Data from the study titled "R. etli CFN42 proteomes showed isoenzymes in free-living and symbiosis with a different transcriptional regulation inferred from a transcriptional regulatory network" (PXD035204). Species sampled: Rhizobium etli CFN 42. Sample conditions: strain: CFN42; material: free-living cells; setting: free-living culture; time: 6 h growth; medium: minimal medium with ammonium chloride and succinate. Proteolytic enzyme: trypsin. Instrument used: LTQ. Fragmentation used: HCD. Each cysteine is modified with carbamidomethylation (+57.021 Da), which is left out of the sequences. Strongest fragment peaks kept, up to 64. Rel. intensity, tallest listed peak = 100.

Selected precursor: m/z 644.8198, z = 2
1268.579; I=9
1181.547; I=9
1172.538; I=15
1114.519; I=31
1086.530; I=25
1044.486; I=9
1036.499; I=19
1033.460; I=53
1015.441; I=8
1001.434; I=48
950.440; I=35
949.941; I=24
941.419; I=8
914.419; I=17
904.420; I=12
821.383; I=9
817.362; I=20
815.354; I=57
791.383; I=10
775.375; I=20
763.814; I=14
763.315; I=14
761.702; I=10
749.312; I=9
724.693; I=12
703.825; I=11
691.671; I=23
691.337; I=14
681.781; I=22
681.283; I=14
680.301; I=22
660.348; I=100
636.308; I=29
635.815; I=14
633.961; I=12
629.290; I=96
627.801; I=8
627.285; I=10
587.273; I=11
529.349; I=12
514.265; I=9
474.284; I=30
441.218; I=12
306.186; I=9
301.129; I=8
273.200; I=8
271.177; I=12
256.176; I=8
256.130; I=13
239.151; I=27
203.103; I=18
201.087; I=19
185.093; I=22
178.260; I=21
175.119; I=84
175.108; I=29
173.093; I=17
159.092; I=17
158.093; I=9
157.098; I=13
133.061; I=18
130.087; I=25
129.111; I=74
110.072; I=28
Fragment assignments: y1 (175.119) | y3 (474.284) | y5 (660.348) | y6 (775.375) | y7 (904.420) | y8 (1033.460) | b2 (256.176) | b4 (514.265) | b5 (629.290) | b7 (815.354) | b8 (1001.434) | b9 (1114.519) | y1-17 (158.093) | y2-17 (271.177) | y8-18 (1015.441) | y9-17 (1172.538) | b2-17 (239.151) | a9 (1086.530) | precursor-18^2 (635.815) | precursor-17^2 (636.308) | W immonium (159.092)
Peptide candidates:
1. VREEDGEWIR: 99%
Molecular formula: C55H85N17O19
Theoretical neutral mass: 1287.6208 Da
Intensity explained: 49%
Cleavages seen: 7 of 9
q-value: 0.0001
Protein: Pseudouridine synthase (rluB, Q2KBZ0)
Species: Rhizobium etli
Neutral mass: 1287.625 Da